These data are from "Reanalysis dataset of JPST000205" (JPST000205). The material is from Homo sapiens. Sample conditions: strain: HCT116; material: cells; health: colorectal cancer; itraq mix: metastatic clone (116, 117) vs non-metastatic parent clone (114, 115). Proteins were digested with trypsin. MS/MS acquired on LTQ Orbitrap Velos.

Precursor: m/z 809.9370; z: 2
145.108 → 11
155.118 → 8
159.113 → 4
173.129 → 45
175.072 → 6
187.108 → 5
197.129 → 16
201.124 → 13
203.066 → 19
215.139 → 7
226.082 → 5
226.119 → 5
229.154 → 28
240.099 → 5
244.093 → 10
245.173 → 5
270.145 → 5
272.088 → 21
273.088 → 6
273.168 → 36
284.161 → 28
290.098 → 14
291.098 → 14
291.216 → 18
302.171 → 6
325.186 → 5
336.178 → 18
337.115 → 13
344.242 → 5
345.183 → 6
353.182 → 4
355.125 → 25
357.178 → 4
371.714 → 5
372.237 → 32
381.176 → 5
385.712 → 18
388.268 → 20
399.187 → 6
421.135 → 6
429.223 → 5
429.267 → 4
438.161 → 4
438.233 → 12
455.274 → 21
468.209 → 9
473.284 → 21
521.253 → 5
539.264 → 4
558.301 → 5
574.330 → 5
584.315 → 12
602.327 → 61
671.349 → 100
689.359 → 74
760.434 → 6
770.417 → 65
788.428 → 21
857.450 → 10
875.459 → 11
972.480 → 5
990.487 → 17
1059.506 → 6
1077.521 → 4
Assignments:
671.349 → b5-H2O
689.359 → b5
770.417 → b6-H2O
602.327 → b4
173.129 → VT-CO internal
273.168 → b1
372.237 → b2
229.154 → y2
284.161 → SIT-H2O internal
455.274 → b3-H2O
272.088 → SDS-H2O internal
788.428 → b6
473.284 → b3
203.066 → SD internal
990.487 → b8
197.129 → IT-H2O internal
290.098 → SDS internal
201.124 → VT internal
584.315 → b4-H2O
875.459 → b7
857.450 → b7-H2O
215.139 → IT internal
302.171 → SIT internal
760.434 → a6
1059.506 → b9-H2O
175.072 → SD-CO internal
187.108 → SV internal
344.242 → a2
574.330 → a4
245.173 → a1
972.480 → b8-H2O
1077.521 → b9
429.267 → y4
159.113 → SV-CO internal
Suggested sequence: [iTRAQ4plex]-QVTESVSDSITVLP [0.99]
Modified residues: an iTRAQ 4-plex tag on the N-terminus | Molecular formula: C67[13C]3H119N16[15N]O26 | Monoisotopic mass: 1617.8583 Da | Precursor mass error: +0.7 ppm | Neutral mass: 1617.859 Da